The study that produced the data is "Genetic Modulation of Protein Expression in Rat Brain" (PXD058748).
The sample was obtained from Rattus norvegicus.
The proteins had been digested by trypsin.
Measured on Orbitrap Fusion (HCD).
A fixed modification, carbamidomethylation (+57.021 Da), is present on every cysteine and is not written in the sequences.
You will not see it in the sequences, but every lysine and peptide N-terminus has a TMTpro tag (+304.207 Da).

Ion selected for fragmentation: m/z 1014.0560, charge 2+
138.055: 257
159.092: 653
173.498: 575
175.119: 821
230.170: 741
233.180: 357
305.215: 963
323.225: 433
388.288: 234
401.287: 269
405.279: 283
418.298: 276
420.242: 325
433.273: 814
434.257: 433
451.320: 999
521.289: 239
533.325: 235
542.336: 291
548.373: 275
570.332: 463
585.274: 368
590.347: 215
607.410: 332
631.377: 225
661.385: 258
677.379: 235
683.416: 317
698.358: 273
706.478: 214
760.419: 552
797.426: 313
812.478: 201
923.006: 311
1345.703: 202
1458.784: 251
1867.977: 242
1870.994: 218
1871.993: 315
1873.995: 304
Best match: QHLQLVEDETELLR [near certain]
Mods: only the fixed ones; Monoisotopic mass: 2026.1020 Da; Error: -2.2 ppm; Explained intensity: 33%; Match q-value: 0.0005; Protein's organism: Rattus norvegicus; Residues whose order the peaks leave open: Q4-D8, T10-E11
Marked peaks: y(1) 175.119, y(3) 401.287, y(5) 631.377, y(6) 760.419, b(1) 433.273, b(2) 570.332, b(3) 683.416, a(1) 405.279, a(2) 542.336, cleaved tag 305.215